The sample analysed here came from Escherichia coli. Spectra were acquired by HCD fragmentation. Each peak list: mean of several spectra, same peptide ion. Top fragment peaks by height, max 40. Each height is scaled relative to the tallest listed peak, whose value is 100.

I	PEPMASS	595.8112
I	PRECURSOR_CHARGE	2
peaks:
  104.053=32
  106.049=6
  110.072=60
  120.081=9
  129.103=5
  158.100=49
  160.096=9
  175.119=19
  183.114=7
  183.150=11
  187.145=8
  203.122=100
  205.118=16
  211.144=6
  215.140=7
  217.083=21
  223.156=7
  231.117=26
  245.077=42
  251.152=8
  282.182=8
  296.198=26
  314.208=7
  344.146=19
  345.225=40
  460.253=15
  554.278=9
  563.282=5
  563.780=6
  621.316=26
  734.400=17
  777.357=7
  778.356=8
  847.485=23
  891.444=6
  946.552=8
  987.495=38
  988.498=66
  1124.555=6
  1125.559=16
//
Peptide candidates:
1. DEVILPYWR - 0.90
Modifications: none
Intensity explained: 22%
Backbone bonds with an ion: 5 of 8
Assigned peaks:
245.08 b2
621.32 y4
847.49 y6
217.08 a2
344.15 b3
175.12 y1
734.40 y5
946.55 y7